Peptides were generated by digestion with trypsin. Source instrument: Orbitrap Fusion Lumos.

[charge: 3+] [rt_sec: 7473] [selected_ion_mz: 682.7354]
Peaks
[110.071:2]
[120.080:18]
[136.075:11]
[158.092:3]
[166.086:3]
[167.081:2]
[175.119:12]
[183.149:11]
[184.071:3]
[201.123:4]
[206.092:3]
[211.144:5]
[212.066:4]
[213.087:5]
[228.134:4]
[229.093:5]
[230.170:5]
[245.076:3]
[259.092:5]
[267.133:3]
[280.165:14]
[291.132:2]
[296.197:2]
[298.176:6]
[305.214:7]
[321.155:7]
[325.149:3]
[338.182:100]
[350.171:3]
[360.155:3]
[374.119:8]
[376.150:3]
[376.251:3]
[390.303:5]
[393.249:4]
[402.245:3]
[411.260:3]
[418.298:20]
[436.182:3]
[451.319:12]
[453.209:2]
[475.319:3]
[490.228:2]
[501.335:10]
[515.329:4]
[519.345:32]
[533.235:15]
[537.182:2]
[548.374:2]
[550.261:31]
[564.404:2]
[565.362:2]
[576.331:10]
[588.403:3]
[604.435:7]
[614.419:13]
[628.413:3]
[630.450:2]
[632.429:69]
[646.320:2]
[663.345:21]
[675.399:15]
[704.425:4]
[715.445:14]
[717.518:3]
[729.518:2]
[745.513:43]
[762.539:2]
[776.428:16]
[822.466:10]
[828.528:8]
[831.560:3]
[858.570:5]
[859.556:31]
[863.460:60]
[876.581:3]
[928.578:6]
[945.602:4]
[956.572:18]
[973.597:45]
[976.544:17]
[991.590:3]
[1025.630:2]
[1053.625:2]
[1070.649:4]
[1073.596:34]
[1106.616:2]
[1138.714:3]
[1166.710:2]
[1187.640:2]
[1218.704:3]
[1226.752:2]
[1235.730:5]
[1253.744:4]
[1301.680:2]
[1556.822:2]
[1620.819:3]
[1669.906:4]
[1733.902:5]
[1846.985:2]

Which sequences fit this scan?
(+304.21)-LTLLNNPLSIIPDYR (0.99)

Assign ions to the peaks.
175.119 [y1+] | 338.182 [y2+] | 453.209 [y3+] | 550.261 [y4+] | 663.345 [y5+] | 776.428 [y6+] | 863.460 [y7+] | 976.544 [y8+] | 1073.596 [y9+] | 1187.640 [y10+] | 1301.680 [y11+] | 418.298 [b1+] | 519.345 [b2+] | 632.429 [b3+] | 745.513 [b4+] | 859.556 [b5+] | 973.597 [b6+] | 1070.649 [b7+] | 158.092 [y1-NH3+] | 321.155 [y2-NH3+] | 436.182 [y3-NH3+] | 533.235 [y4-NH3+] | 646.320 [y5-NH3+] | 501.335 [b2-H2O+] | 614.419 [b3-H2O+] | 956.572 [b6-NH3+] | 1053.625 [b7-NH3+] | 1166.710 [b8-NH3+] | 1253.744 [b9-NH3+] | 390.303 [a1+] | 604.435 [a3+] | 717.518 [a4+] | 831.560 [a5+] | 945.602 [a6+] | 183.149 [internal PL-CO] | 201.123 [internal LS] | 211.144 [internal PL] | 213.087 [internal PD] | 228.134 [internal LN] | 229.093 [internal NN] | 280.165 [internal PLS-H2O] | 298.176 [internal PLS] | 376.150 [internal PDY] | 411.260 [internal PLSI] | 136.075 [immonium Y] | 305.214 [whole tag]

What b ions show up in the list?
b1, b2, b3, b4, b5, b6 and b7.

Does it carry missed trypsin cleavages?
No site was missed.